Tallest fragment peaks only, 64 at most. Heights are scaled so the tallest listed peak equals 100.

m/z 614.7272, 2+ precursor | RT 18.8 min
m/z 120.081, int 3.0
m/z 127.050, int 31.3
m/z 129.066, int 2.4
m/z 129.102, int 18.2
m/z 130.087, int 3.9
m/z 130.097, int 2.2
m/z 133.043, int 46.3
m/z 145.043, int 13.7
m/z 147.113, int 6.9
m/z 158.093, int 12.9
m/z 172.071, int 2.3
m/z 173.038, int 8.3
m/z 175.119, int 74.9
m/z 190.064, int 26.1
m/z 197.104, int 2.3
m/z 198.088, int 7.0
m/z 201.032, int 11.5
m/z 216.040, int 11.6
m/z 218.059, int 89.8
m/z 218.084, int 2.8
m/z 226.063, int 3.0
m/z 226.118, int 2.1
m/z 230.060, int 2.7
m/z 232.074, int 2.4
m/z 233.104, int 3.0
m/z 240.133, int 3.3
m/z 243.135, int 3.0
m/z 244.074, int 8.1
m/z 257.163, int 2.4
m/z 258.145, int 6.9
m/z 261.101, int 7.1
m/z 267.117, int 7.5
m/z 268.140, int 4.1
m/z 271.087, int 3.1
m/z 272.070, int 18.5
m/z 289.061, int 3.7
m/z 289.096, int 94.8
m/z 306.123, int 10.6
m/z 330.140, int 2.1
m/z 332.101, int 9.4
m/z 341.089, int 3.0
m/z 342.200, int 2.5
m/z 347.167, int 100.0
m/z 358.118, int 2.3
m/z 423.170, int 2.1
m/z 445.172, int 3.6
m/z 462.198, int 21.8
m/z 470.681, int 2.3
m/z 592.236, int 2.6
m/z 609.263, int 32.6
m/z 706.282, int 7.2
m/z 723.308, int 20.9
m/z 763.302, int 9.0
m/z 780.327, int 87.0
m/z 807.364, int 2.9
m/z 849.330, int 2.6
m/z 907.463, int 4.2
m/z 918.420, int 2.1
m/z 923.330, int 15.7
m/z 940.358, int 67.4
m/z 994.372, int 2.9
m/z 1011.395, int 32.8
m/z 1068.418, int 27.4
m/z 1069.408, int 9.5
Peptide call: C(+57.02)GAC(+57.02)GNFDGDR - 99%
Modified residues: carbamidomethylation on C1 and carbamidomethylation on C4
Elemental formula: C46H69N17O19S2
Monoisotopic mass: 1227.4397 Da
Error: +0.1 ppm
Matched intensity: 78%
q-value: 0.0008
Source protein: Mucin-2 (Fcgbpl1, E9PVG8)
Residues: 2545-2555
Termini: one end was not made by the enzyme
Residues the ladder does not order: G9-D10
Identified fragments:
120.081 → immonium F
129.066 → GA internal
133.043 → a1
158.093 → y1-NH3
172.071 → GN internal
175.119 → y1
190.064 → a2
218.059 → b2
232.074 → AC(+57.02) internal
261.101 → a3
271.087 → b3-H2O
289.096 → b3
330.140 → y3-NH3
332.101 → C(+57.02)GN internal
347.167 → y3
445.172 → y4-NH3
462.198 → y4
470.681 → y8++
592.236 → y5-NH3
609.263 → y5
706.282 → y6-NH3
723.308 → y6
763.302 → y7-NH3
780.327 → y7
923.330 → y8-NH3
940.358 → y8
994.372 → y9-NH3
1011.395 → y9
1068.418 → y10

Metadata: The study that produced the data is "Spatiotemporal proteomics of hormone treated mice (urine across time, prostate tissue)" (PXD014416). This one is from Mus musculus. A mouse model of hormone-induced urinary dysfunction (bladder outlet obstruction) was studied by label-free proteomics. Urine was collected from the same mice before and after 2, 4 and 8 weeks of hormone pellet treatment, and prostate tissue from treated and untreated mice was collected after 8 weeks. Conditions of this sample: material: prostate; treatment: untreated; time: 8 weeks. Cleavage enzyme: trypsin. Instrument: Q Exactive (fragmentation by HCD).